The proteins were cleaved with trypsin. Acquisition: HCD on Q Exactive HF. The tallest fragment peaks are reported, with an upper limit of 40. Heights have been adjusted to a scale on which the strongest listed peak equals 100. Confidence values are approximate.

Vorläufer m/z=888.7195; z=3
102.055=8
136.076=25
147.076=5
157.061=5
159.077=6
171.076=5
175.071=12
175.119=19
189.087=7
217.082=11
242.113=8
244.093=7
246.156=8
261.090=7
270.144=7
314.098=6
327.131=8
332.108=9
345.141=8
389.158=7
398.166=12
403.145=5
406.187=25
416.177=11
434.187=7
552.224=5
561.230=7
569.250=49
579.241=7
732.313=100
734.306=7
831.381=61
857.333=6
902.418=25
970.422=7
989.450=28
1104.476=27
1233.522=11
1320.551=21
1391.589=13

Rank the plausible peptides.
SSSTAYMDLSSLTSEDSAVYYC(cam)AR
Match probability: 0.99

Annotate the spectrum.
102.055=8 imm. E
136.076=25 imm. Y
147.076=5 a2
157.061=5 b2-H2O
159.077=6 int. SA
171.076=5 int. ST-H2O
175.071=12 b2
175.119=19 y1
189.087=7 int. ST
217.082=11 int. SE
242.113=8 unknown
244.093=7 b3-H2O
246.156=8 y2
261.090=7 unknown
270.144=7 unknown
314.098=6 int. SED-H2O
327.131=8 unknown
332.108=9 int. SED
345.141=8 b4-H2O
389.158=7 y3-NH3
398.166=12 unknown
403.145=5 int. EDSA
406.187=25 y3
416.177=11 b5-H2O
434.187=7 b5
552.224=5 y4-NH3
561.230=7 unknown
569.250=49 y4
579.241=7 b6-H2O
732.313=100 y5
734.306=7 unknown
831.381=61 y6
857.333=6 unknown
902.418=25 y7
970.422=7 unknown
989.450=28 y8
1104.476=27 y9
1233.522=11 y10
1320.551=21 y11
1391.589=13 unknown

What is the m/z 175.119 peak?
m/z 175.119 is identified as y1, representing the last residue (R), charge 1+.

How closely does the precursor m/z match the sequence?
The calculated value is m/z 888.7195, and the resulting error is 0.0 ppm.